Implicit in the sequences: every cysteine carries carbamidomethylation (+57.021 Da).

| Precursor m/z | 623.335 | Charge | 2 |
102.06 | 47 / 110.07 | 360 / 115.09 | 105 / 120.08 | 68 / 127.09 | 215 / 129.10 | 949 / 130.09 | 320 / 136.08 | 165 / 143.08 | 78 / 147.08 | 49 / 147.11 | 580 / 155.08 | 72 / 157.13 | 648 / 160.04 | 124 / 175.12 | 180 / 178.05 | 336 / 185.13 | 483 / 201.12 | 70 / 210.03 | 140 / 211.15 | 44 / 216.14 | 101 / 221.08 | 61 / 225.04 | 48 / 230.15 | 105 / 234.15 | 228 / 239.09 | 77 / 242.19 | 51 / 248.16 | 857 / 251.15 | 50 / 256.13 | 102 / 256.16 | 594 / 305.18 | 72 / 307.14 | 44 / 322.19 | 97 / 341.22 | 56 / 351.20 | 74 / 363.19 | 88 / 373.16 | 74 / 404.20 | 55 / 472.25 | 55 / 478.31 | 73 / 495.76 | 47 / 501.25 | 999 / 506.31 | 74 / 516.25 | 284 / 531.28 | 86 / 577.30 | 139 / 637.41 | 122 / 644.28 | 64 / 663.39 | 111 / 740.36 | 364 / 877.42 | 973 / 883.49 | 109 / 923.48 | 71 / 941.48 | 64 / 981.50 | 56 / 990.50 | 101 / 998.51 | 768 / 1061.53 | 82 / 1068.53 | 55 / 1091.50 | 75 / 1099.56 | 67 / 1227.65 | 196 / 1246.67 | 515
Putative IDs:
1. AIAIHYNSAASK	near certain
Modifications: none | Stretches of unproven order: A1-I2, N7-A9
Peaks accounted for: 110.07 -> imm. H; 115.09 -> internal AA-CO; 129.10 -> y1-H2O; 130.09 -> y1-NH3; 136.08 -> imm. Y; 143.08 -> internal AA; 147.11 -> y1; 157.13 -> a2; 185.13 -> b2; 216.14 -> y2-H2O; 234.15 -> y2; 251.15 -> internal IH; 256.16 -> b3; 305.18 -> y3; 322.19 -> internal AIH; 478.31 -> a5; 495.76 -> y9^2+; 506.31 -> b5; 531.28 -> y10^2+; 577.30 -> y6; 740.36 -> y7; 877.42 -> y8; 923.48 -> b9-H2O; 941.48 -> b9; 990.50 -> y9; 1061.53 -> y10; 1099.56 -> b11

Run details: Protein cleavage by trypsin. Acquisition instrument: Orbitrap Fusion. Fragment m/z values are singly charged equivalents where a charge could be assigned, and as recorded otherwise.